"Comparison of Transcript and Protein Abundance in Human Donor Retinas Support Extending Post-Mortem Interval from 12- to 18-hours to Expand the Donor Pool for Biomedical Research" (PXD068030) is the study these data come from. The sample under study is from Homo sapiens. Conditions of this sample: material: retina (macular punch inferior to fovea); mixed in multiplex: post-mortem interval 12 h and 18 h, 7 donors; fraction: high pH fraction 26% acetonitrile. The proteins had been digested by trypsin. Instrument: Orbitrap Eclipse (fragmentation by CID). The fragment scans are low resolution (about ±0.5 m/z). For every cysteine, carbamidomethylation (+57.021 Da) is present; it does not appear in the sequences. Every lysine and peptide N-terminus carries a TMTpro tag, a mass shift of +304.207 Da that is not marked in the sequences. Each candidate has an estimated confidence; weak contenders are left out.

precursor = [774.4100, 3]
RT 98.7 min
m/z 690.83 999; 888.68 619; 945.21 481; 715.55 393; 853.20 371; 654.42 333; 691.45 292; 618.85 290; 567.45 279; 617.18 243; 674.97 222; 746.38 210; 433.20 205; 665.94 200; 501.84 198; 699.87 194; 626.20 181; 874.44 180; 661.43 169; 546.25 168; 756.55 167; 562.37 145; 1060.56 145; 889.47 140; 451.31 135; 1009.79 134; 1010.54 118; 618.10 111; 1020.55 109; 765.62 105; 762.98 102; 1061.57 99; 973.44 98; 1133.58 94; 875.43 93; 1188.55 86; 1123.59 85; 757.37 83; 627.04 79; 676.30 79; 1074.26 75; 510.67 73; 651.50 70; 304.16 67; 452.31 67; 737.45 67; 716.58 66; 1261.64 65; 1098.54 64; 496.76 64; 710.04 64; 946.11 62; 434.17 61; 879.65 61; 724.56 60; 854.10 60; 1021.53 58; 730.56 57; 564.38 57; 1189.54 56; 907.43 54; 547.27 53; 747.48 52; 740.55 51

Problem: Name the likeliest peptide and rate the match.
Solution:
#1 EELSGSLLQSVQEALEER (prob. 99%)

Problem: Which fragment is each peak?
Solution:
m/z 304.16: y2
m/z 433.20: y3
m/z 546.25: y4
m/z 547.27: y4 isotope
m/z 567.45: b8^2
m/z 617.18: y5
m/z 618.10: y5 isotope
m/z 651.50: y11^2
m/z 665.94: b10-H2O^2
m/z 674.97: b10^2
m/z 676.30: b3
m/z 715.55: b11-H2O^2
m/z 724.56: b11^2
m/z 746.38: y6
m/z 747.48: y6 isotope
m/z 853.20: b13^2
m/z 874.44: y7
m/z 875.43: y7 isotope
m/z 888.68: b14^2
m/z 907.43: b6
m/z 945.21: b15^2
m/z 973.44: y8
m/z 1009.79: b16^2
m/z 1020.55: b7
m/z 1021.53: b7 isotope
m/z 1060.56: y9
m/z 1061.57: y9 isotope
m/z 1074.26: b17^2
m/z 1133.58: b8
m/z 1188.55: y10
m/z 1189.54: y10 isotope
m/z 1261.64: b9

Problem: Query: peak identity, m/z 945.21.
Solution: That peak, m/z 945.21, is b15^2: the first 15 residues (EELSGSLLQSVQEAL), charge 2+.

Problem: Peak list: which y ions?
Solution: y2, y3, y4, y5, y6, y7, y8, y9, y10 and y11.

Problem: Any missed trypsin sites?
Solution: The peptide contains none.

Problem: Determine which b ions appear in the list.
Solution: b3, b6, b7, b8, b9, b10, b11, b13, b14, b15, b16 and b17.